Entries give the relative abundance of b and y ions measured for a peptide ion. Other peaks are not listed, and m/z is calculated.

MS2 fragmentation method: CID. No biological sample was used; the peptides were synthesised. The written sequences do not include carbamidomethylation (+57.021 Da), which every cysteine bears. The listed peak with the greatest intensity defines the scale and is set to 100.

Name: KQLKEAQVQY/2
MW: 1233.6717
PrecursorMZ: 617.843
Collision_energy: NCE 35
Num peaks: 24
182.081 1 y1
257.161 4 b2
310.140 20 y2
314.195 1 b5²⁺
370.245 20 b3
409.208 10 y3
413.743 5 b7²⁺
433.224 1 y7²⁺
463.277 24 b8²⁺
489.766 1 y8²⁺
498.340 16 b4
527.306 100 b9²⁺
537.267 9 y4
553.796 9 y9²⁺
608.304 1 y5
627.382 8 b5
698.420 17 b6
737.346 5 y6
826.478 41 b7
865.441 14 y7
925.547 95 b8
978.525 22 y8
1053.605 3 b9
1106.584 31 y9

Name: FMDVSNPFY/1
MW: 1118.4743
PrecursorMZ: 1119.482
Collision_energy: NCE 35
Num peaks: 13
329.150 3 y2
394.143 18 b3
426.202 65 y3
493.212 14 b4
540.245 31 y4
580.244 4 b5
627.277 20 y5
694.286 100 b6
726.346 7 y6
791.339 12 b7
841.373 18 y7
938.408 75 b8
972.413 1 y8

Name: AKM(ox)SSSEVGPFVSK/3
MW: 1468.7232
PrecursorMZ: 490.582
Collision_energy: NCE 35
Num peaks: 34
147.113 1 y1
167.110 1 y3²⁺
200.139 2 b2
234.145 7 y2
240.644 1 y4²⁺
289.171 20 y5²⁺
304.639 2 b6²⁺
317.682 24 y6²⁺
333.213 3 y3
347.175 2 b3
367.216 34 y7²⁺
369.160 29 b7²⁺
418.695 54 b8²⁺
431.737 1 y8²⁺
434.207 3 b4
447.205 50 b9²⁺
475.253 7 y9²⁺
480.282 5 y4
495.732 1 b10²⁺
521.239 4 b5
562.285 1 y11²⁺
569.266 4 b11²⁺
577.334 55 y5
608.271 3 b6
618.800 13 b12²⁺
634.356 100 y6
662.316 4 b13²⁺
699.850 1 y13²⁺
733.424 27 y7
737.313 27 b7
836.382 10 b8
862.467 2 y8
893.403 5 b9
949.499 1 y9

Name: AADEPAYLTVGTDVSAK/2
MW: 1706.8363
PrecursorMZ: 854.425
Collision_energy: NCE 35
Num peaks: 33
258.108 3 b3
305.182 9 y3
387.151 15 b4
404.250 6 y4
439.235 1 y9²⁺
484.204 2 b5
519.277 12 y5
555.241 7 b6
577.309 1 y11²⁺
620.325 21 y6
661.354 40 y13²⁺
677.346 100 y7
718.304 30 b7
725.875 10 y14²⁺
776.415 36 y8
783.388 3 y15²⁺
818.907 1 y16²⁺
831.388 43 b8
877.463 81 y9
932.436 19 b9
990.547 70 y10
1031.504 30 b10
1088.526 9 b11
1153.610 29 y11
1189.573 6 b12
1224.647 9 y12
1304.600 6 b13
1321.700 86 y13
1403.669 12 b14
1450.742 1 y14
1490.701 4 b15
1561.738 3 b16
1565.769 1 y15

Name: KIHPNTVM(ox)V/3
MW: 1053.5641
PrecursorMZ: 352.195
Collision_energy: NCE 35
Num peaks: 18
118.086 15 y1
190.126 1 b3²⁺
242.186 1 b2
265.122 10 y2
295.674 1 b5²⁺
346.198 1 b6²⁺
364.190 1 y3
379.245 8 b3
395.732 45 b7²⁺
407.200 1 y7²⁺
463.742 4 y8²⁺
465.238 1 y4
469.250 100 b8²⁺
579.281 1 y5
590.341 1 b5
676.333 1 y6
691.389 1 b6
790.457 1 b7

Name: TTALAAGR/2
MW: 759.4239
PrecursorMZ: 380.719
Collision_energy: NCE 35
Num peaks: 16
175.119 42 y1
203.103 22 b2
232.140 4 y2
244.153 6 y5²⁺
274.140 16 b3
279.672 9 y6²⁺
303.178 59 y3
330.195 8 y7²⁺
374.215 100 y4
387.224 6 b4
458.261 13 b5
487.299 28 y5
529.298 6 b6
558.336 58 y6
586.320 14 b7
659.383 1 y7

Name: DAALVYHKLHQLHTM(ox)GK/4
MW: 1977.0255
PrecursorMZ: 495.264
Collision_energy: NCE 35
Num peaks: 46
147.113 1 y1
187.071 14 b2
197.097 1 y5³⁺
204.134 1 y2
226.612 1 y4²⁺
258.108 9 b3
277.478 1 y7³⁺
295.142 1 y5²⁺
300.164 1 b8³⁺
323.164 1 y8³⁺
351.170 1 y3
351.684 1 y6²⁺
360.859 1 y9³⁺
371.193 3 b4
383.545 1 b10³⁺
385.695 1 b7²⁺
403.557 2 y10³⁺
415.713 1 y7²⁺
426.231 1 b11³⁺
449.243 11 y11³⁺
452.217 2 y4
463.926 1 b12³⁺
470.261 2 b5
484.243 2 y8²⁺
506.285 1 b9²⁺
509.612 1 b13³⁺
536.621 1 y13³⁺
540.785 2 y9²⁺
574.814 100 b10²⁺
589.276 2 y5
592.307 12 b15³⁺
604.832 3 y10²⁺
611.314 1 b16³⁺
633.324 1 b6
673.362 3 y11²⁺
695.385 1 b12²⁺
702.360 1 y6
754.893 4 y12²⁺
770.383 1 b7
804.427 2 y13²⁺
814.439 1 b14²⁺
830.419 1 y7
898.478 1 b8
916.467 1 b16²⁺
967.478 1 y8
1080.562 1 y9

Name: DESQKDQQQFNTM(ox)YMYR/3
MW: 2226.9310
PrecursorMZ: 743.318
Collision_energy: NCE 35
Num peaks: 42
235.115 1 y3²⁺
245.077 12 b2
332.109 5 b3
338.182 16 y2
352.148 1 b6²⁺
390.164 2 y5²⁺
416.178 3 b7²⁺
440.688 6 y6²⁺
460.167 7 b4
469.223 18 y3
480.207 9 b8²⁺
497.710 5 y7²⁺
544.236 33 b9²⁺
571.244 17 y8²⁺
588.262 12 b5
617.770 51 b10²⁺
632.286 27 y4
635.273 15 y9²⁺
674.792 19 b11²⁺
699.302 23 y10²⁺
703.289 12 b6
725.316 100 b12²⁺
763.332 4 y11²⁺
779.321 19 y5
798.833 11 b13²⁺
820.845 8 y12²⁺
831.348 14 b7
880.365 41 b14²⁺
880.369 41 y6
945.885 23 b15²⁺
948.922 6 y14²⁺
959.406 22 b8
992.438 61 y15²⁺
994.412 46 y7
1027.417 14 b16²⁺
1087.465 21 b9
1141.480 28 y8
1234.533 8 b10
1269.539 7 y9
1348.576 4 b11
1397.598 1 y10
1449.624 1 b12

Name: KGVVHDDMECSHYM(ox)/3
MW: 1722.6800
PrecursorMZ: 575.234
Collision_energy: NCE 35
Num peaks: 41
166.053 2 y1
186.124 1 b2
261.163 5 b5²⁺
277.107 1 y4²⁺
285.192 1 b3
318.677 8 b6²⁺
329.117 14 y2
357.123 4 y5²⁺
376.190 28 b7²⁺
384.261 5 b4
421.644 2 y6²⁺
441.711 14 b8²⁺
466.175 8 y3
487.164 4 y7²⁺
506.232 19 b9²⁺
521.319 9 b5
544.678 1 y8²⁺
553.208 17 y4
586.247 5 b10²⁺
602.191 2 y9²⁺
629.763 2 b11²⁺
636.346 2 b6
670.721 16 y10²⁺
698.293 20 b12²⁺
713.238 34 y5
720.255 6 y11²⁺
751.373 5 b7
769.789 6 y12²⁺
779.824 25 b13²⁺
798.300 100 y13²⁺
842.281 22 y6
882.414 4 b8
973.321 14 y7
1011.456 2 b9
1088.348 6 y8
1171.487 1 b10
1203.375 4 y9
1258.519 1 b11
1340.434 1 y10
1395.578 1 b12
1439.502 1 y11

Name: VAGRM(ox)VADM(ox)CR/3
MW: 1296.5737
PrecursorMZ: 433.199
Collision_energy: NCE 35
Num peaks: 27
171.113 8 b2
175.119 1 y1
228.134 1 b3
241.596 1 y3²⁺
266.139 1 b5²⁺
299.110 2 y4²⁺
315.673 4 b6²⁺
334.628 3 y5²⁺
335.150 3 y2
351.192 9 b7²⁺
384.162 1 y6²⁺
384.235 1 b4
408.705 4 b8²⁺
457.680 1 y7²⁺
482.185 4 y3
482.223 4 b9²⁺
531.271 2 b5
535.731 1 y8²⁺
562.238 1 b10²⁺
564.241 100 y9²⁺
597.212 16 y4
599.760 56 y10²⁺
630.339 2 b6
668.249 4 y5
701.376 1 b7
767.317 1 y6
816.403 1 b8

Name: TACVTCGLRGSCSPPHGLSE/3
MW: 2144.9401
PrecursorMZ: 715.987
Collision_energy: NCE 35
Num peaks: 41
235.092 3 y2
320.158 1 y6²⁺
333.123 7 b3
348.177 1 y3
368.685 3 y7²⁺
405.198 2 y4
412.201 3 y8²⁺
432.191 9 b4
492.216 10 y9²⁺
510.242 9 b9²⁺
533.239 4 b5
542.257 20 y5
564.243 4 y11²⁺
582.268 7 b11²⁺
639.310 5 y6
642.294 30 y12²⁺
662.284 20 b12²⁺
693.269 10 b6
705.800 11 b13²⁺
727.346 13 y14²⁺
736.362 11 y7
750.291 3 b7
754.326 2 b14²⁺
807.362 25 y15²⁺
823.394 11 y8
857.885 100 y16²⁺
863.375 5 b8
871.382 4 b16²⁺
899.893 4 b17²⁺
907.420 72 y17²⁺
956.435 15 b18²⁺
983.425 6 y9
999.951 4 b19²⁺
1019.476 3 b9
1070.457 2 y10
1076.498 2 b10
1127.479 9 y11
1163.530 3 b11
1283.580 1 y12
1323.560 1 b12
1410.592 1 b13